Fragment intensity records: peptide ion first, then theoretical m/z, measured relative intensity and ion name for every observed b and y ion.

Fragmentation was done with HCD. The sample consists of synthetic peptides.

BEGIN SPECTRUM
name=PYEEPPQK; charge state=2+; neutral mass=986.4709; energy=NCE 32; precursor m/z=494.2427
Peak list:
890.43[57][y7+] 841.37[3][b7+] 727.36[40][y6+] 713.31[2][b6+] 616.26[9][b5+] 598.32[12][y5+]
519.21[15][b4+] 469.28[100][y4+] 390.17[11][b3+] 372.22[12][y3+] 275.17[2][y2+] 261.12[23][b2+]
147.11[8][y1+]
END SPECTRUM

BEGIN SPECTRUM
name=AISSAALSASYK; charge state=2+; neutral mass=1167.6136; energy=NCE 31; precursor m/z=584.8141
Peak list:
984.50[100][y10+] 897.47[28][y9+] 810.44[30][y8+] 739.40[45][y7+] 668.36[31][y6+] 555.28[32][y5+]
468.25[10][y4+] 430.23[8][b5+] 397.21[12][y3+] 359.19[6][b4+] 310.18[5][y2+] 272.16[12][b3+]
185.13[64][b2+] 147.11[28][y1+]
END SPECTRUM

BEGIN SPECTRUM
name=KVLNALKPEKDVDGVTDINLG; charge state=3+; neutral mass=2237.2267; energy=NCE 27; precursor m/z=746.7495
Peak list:
1025.56[100][b19++] 968.54[47][b18++] 912.00[90][b17++] 854.49[17][b16++] 803.96[33][b15++] 767.51[17][b7+]
754.43[7][b14++] 725.92[13][b13++] 668.40[7][b12++] 639.42[13][b6+] 531.28[7][y5+] 303.17[13][y3+]
228.17[3][b2+] 189.12[40][y2+]
END SPECTRUM

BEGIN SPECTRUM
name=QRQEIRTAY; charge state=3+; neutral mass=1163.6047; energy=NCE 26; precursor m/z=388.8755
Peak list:
880.45[4][y7+] 752.39[5][y6+] 655.35[1][b5+] 623.35[18][y5+] 542.27[15][b4+] 518.78[15][y8++]
510.27[34][y4+] 492.27[100][b8++] 456.75[18][b7++] 413.23[3][b3+] 406.23[9][b6++] 285.17[4][b2+]
271.64[5][b4++] 253.12[4][y2+] 207.12[2][b3++] 182.08[54][y1+]
END SPECTRUM

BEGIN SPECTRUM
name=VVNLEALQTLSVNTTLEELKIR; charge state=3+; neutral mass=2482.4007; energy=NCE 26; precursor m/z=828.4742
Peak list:
1744.98[1][y15+] 1616.92[6][y14+] 1515.87[5][y13+] 1402.79[17][y12+] 1315.76[7][y11+] 1216.69[18][y10+]
1192.67[4][y21++] 1143.14[91][y20++] 1102.65[5][y9+] 1086.12[33][y19++] 1029.58[100][y18++] 1001.60[6][y8+]
968.54[2][b9+] 965.05[96][y17++] 929.54[61][y16++] 900.55[6][y7+] 872.99[56][y15++] 867.49[3][b8+]
808.96[39][y14++] 787.47[4][y6+] 758.44[19][y13++] 739.43[6][b7+] 701.90[16][y12++] 658.42[3][y5+]
658.38[5][y11++] 626.35[12][b6+] 608.85[4][y10++] 555.31[13][b5+] 529.38[3][y4+] 426.27[17][b4+]
416.30[4][y3+] 313.19[54][b3+] 288.20[3][y2+] 199.14[29][b2+] 175.12[5][y1+]
END SPECTRUM